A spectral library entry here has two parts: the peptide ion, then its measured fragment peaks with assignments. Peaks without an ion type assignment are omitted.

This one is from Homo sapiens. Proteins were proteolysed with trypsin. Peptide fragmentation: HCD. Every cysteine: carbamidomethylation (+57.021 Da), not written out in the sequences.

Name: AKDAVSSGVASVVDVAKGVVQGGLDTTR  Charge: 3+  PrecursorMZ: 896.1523
131.081:8.8% (int AS-CO), 143.118:12.4% (int AV-CO), 159.076:8.5% (int AS), 171.112:8.2% (int AV), 175.119:16.9% (y1), 200.139:34.7% (b2)
228.133:10.4% (int VQ), 286.140:14.3% (int DAV), 297.155:12.0% (b3-H2O), 314.171:7.5% (int VVD), 315.166:26.4% (b3), 343.161:23.0% (int GGLD)
377.214:24.9% (y3), 386.203:17.2% (b4), 414.237:10.5% (int KDAV), 457.278:13.9% (a5), 485.271:13.4% (b5), 615.839:7.3% (y12 2+)
719.368:24.4% (y7), 815.431:8.2% (b9), 847.426:23.2% (y8), 936.507:10.7% (y19 2+), 946.493:38.5% (y9), 1014.562:9.0% (y21 2+)
1045.569:13.0% (y10), 1058.073:8.1% (y22 2+), 1058.566:12.5% (y22 2+ 13C), 1101.590:23.8% (y23 2+), 1102.586:100.0% (y11), 1230.686:28.8% (y12)
1286.658:8.2% (b14), 1301.718:29.0% (y13), 1400.797:13.7% (y14), 1515.817:17.4% (y15), 1614.877:12.3% (y16), 1615.886:14.9% (y16 13C)
Match confidence: 99%